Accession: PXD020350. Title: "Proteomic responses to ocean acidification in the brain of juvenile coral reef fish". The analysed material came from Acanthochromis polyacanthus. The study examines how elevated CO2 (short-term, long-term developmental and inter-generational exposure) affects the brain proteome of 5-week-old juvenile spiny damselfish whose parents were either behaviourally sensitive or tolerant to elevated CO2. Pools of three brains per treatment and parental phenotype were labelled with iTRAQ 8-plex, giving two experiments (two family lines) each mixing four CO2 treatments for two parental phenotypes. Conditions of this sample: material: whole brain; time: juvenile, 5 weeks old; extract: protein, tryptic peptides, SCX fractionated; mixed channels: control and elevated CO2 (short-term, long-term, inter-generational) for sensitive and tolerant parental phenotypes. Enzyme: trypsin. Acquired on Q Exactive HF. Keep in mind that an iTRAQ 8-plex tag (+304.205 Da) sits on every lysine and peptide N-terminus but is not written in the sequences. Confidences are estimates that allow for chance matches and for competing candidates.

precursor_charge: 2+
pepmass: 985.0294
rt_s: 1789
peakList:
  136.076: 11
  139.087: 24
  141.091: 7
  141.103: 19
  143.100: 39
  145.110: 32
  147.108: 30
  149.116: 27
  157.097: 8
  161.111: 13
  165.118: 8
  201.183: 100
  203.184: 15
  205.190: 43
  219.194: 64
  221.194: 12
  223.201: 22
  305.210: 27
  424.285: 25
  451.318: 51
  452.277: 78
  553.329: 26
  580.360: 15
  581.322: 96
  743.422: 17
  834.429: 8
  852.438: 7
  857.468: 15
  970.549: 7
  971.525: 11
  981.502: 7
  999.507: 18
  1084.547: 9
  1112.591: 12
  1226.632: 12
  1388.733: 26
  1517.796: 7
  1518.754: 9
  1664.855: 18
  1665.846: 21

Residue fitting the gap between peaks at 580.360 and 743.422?
The gap amounts to 163.062; the matching residue is tyrosine (Y) at residue mass 163.063.

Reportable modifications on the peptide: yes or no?
No reportable modification.

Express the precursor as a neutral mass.
The expression (m/z − 1.00728) × 2 evaluates to 1968.044 Da.

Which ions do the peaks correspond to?
136.076 -> imm Y | 305.210 -> tag ion | 424.285 -> a(1) | 451.318 -> y(1) | 452.277 -> b(1) | 553.329 -> a(2) | 580.360 -> y(2) | 581.322 -> b(2) | 743.422 -> y(3) | 834.429 -> b(5)-H2O | 852.438 -> b(5) | 857.468 -> y(4) | 970.549 -> y(5) | 981.502 -> b(6)-H2O | 999.507 -> b(6) | 1112.591 -> b(7) | 1226.632 -> b(8) | 1388.733 -> y(9)

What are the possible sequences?
* FEPSSFINYEK, probability 99%

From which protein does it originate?
Aconitate hydratase, mitochondrial (A0A3Q1FFW7), residues 39 to 49; number of other genes with the same peptide: 1.

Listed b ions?
b1, b2, b5, b6, b7 and b8.

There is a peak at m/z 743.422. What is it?
mz=743.422; ion=y(3); description=the last 3 residues (YEK), charge 1+